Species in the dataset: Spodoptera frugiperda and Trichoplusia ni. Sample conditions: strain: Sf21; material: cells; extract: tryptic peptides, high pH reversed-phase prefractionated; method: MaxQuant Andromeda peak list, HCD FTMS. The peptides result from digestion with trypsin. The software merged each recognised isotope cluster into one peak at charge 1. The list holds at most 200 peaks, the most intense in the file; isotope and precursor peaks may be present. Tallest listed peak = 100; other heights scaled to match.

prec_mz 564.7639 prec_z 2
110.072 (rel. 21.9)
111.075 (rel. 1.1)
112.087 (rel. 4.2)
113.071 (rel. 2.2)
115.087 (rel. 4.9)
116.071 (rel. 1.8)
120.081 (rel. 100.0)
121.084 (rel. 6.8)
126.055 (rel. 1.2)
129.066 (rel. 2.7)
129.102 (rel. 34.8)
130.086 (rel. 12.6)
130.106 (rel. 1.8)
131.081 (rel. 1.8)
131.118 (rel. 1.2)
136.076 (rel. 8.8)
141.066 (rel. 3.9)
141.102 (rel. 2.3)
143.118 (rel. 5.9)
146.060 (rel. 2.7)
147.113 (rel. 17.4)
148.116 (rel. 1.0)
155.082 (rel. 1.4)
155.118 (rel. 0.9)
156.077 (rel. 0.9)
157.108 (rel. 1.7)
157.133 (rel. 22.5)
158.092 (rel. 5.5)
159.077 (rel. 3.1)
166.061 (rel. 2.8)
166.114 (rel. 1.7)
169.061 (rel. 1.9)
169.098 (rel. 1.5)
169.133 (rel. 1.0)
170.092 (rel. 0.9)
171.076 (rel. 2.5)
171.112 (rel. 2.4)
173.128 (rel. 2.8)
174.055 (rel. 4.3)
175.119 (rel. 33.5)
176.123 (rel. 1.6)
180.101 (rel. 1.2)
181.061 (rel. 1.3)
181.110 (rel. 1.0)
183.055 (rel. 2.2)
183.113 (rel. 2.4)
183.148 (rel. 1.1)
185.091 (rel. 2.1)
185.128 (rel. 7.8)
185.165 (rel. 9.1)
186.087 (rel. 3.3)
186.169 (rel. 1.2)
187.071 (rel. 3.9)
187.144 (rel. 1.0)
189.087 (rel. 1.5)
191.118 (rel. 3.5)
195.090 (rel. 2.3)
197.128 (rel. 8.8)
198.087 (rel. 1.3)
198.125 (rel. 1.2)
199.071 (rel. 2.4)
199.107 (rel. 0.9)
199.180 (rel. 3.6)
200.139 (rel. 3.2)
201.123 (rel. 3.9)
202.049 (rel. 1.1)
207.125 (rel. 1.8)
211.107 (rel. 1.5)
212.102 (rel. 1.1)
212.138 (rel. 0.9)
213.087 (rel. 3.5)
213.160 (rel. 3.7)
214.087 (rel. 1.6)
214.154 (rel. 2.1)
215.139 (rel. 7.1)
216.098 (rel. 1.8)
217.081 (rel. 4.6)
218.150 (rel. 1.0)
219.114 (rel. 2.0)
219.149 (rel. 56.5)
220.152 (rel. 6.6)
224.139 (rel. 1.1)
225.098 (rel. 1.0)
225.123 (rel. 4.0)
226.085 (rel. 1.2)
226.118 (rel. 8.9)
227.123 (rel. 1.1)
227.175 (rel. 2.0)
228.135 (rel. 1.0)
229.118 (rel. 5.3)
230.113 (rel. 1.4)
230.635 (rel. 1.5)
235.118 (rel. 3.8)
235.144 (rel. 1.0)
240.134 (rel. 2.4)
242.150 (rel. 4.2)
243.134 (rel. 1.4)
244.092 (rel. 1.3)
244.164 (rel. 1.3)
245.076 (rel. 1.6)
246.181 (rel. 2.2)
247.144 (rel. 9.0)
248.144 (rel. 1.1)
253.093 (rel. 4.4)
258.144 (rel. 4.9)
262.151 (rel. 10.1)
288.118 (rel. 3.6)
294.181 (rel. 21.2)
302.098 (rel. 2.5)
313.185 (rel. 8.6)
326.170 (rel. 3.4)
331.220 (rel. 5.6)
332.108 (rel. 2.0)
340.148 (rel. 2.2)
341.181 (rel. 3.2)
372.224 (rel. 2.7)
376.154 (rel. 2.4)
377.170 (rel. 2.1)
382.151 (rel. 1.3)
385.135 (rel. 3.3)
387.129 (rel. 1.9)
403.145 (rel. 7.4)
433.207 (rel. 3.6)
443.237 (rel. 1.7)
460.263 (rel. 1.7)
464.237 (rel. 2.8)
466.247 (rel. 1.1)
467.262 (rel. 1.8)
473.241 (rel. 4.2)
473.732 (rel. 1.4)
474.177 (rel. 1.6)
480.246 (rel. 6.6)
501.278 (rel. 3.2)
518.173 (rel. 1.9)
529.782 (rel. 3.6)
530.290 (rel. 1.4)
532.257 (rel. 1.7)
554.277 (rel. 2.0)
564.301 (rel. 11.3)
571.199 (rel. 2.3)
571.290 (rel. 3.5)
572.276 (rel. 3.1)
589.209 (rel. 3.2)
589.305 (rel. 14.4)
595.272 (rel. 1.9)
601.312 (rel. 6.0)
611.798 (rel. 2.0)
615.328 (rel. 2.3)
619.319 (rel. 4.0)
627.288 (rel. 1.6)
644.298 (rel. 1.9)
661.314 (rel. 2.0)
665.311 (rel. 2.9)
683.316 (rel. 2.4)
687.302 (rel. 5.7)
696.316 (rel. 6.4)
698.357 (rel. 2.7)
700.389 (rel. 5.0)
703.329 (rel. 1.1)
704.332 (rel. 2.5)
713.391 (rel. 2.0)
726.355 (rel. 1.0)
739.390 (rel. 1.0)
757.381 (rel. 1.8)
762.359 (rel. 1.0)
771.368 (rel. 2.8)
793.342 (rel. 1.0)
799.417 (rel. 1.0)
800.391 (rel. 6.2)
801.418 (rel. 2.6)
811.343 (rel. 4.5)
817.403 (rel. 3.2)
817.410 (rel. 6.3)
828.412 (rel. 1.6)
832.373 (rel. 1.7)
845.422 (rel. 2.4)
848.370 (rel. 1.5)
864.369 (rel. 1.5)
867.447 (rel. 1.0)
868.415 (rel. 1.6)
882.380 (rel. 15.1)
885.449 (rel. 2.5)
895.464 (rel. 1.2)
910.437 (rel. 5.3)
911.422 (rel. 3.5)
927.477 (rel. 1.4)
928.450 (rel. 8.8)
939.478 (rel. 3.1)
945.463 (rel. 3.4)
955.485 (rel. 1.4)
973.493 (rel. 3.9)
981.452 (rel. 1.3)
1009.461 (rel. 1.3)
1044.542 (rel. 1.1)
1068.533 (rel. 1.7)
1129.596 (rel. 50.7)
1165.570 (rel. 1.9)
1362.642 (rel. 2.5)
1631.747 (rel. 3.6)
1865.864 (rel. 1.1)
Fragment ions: 120.081 -> immonium F | 121.084 -> immonium F isotope | 129.102 -> y1-H2O+ | 130.086 -> y1-NH3+ | 130.106 -> y1-H2O+ isotope | 147.113 -> y1+ | 148.116 -> y1+ isotope | 219.149 -> a2+ | 220.152 -> a2+ isotope | 247.144 -> b2+ | 288.118 -> int(ADT) | 294.181 -> y2+ | 302.098 -> int(DAD) | 332.108 -> int(DTD) | 340.148 -> y6-NH3++ | 403.145 -> int(ADTD) | 433.207 -> b4+ | 480.246 -> y4+ | 595.272 -> y5+ | 696.316 -> y6+ | 793.342 -> y7-H2O+ | 811.343 -> y7+ | 864.369 -> y8-H2O+ | 882.380 -> y8+ | 981.452 -> y9+
First choice: FVADTDADFK
Confidence in the match: 99%
Alternative assignments: none
PTMs: none; Chemical formula: C51H73N11O18; Cleavages seen: 8 of 9; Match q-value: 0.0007; Neutral mass: 1127.513 Da; Order taken from the database: A7-D8